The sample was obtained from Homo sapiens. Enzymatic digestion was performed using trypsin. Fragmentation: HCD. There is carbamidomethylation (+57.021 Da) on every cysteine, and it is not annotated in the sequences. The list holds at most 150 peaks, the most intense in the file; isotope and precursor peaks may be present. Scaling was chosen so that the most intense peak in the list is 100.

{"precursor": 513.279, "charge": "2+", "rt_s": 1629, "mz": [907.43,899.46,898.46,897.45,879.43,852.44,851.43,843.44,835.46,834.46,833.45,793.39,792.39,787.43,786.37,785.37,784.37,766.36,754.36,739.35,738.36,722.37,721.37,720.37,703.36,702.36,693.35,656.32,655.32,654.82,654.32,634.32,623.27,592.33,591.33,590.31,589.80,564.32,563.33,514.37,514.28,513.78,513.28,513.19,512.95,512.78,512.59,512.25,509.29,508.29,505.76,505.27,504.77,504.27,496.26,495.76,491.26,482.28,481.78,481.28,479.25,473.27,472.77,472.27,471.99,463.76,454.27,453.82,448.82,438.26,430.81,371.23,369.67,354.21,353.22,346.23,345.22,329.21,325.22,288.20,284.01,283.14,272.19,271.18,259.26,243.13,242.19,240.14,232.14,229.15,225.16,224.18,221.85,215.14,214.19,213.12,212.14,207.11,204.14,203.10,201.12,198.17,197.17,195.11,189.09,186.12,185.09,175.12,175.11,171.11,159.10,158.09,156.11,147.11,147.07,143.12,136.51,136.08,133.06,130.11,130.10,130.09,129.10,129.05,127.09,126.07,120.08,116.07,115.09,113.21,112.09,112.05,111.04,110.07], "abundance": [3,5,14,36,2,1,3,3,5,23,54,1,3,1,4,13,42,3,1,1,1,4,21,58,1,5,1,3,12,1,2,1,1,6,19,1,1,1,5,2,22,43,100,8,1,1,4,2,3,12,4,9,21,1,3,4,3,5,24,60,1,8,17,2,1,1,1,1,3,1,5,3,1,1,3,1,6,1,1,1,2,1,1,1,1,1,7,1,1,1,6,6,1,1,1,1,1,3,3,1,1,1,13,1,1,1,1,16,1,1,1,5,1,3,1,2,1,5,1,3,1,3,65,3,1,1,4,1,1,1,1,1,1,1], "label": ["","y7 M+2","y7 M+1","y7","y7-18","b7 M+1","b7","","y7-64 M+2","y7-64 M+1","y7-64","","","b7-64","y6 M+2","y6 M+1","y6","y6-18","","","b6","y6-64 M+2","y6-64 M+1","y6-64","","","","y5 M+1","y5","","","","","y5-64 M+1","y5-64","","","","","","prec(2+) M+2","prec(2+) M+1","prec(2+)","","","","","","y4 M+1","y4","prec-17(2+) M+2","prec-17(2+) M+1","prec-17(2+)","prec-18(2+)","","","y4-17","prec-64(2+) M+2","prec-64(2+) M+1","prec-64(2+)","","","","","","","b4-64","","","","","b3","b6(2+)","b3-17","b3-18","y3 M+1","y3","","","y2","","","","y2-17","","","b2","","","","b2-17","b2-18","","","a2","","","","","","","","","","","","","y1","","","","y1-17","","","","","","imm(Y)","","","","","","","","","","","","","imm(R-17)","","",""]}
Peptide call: KLEM[Oxidation]YGIR
Probability: 99%
Mods: oxidation on M4 | Explained intensity: 76% | Organism: Homo sapiens | Observed mass: 1024.543 Da | Residues the ladder does not order: none